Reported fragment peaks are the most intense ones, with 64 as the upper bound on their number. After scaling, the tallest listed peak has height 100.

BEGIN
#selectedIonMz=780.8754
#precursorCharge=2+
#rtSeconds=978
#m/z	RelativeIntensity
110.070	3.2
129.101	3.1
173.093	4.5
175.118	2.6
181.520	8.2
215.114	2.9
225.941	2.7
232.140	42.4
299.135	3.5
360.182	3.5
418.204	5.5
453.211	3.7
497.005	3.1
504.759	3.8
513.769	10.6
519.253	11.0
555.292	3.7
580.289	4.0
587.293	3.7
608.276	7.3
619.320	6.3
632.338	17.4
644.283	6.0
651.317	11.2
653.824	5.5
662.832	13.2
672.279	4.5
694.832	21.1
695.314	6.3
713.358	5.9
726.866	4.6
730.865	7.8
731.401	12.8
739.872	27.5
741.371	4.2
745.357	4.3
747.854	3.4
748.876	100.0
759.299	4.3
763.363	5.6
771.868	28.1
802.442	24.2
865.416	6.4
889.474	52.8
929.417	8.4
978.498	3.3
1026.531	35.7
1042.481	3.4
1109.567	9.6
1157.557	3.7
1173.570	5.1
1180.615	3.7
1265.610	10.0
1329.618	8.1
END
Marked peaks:
- 748.876: prec-CH4SO++
- 889.474: y9
- 232.140: y2
- 1026.531: y10
- 771.868: prec-H2O++
- 802.442: y8
- 694.832: y14++
- 632.338: y6
- 662.832: y14-CH4SO++
- 731.401: y7
- 651.317: y13++
- 519.253: y5
- 513.769: y10++
- 1265.610: b14-CH4SO
- 1109.567: y11-CH4SO
- 929.417: b10
- 1329.618: b14
- 608.276: b7-CH4SO
- 865.416: b10-CH4SO
- 619.320: y13-CH4SO++
- 695.314: b8-CH4SO
- 644.283: a7
- 713.358: y15-CH4SO++
- 418.204: y4
- 1173.570: y11
- 173.093: b2
- 672.279: b7
- 745.357: y15++
- 759.299: b8
- 504.759: y10-H2O++
- 587.293: y11++
- 555.292: y11-CH4SO++
- 1180.615: y12-CH4SO
- 299.135: b4-H2O
- 978.498: b11-CH4SO
- 110.070: H immonium
- 215.114: y2-NH3
- 175.118: y1
Leading candidate: ATSGAM(ox)HSAVLTADGR
Estimated confidence: 99%
Other contenders: none close
Explained intensity: 85% | Source protein: Regulator of chromosome condensation RCC1 (TGME49_213900, A0A125YSM6) | Species: Toxoplasma gondii | Measured neutral mass: 1559.736 Da | Residues whose order the peaks leave open: G4-A5, A13-D14

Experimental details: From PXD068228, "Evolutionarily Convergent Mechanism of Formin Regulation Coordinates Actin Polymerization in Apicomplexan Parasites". Origin (species): Toxoplasma gondii ME49. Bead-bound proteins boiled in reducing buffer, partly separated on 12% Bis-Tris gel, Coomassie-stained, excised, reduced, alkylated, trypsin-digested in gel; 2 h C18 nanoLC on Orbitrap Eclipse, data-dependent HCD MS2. Experimental condition: strain: ME49; extract: in-gel tryptic digest. Proteins were subjected to digestion with trypsin. Run on Orbitrap Eclipse.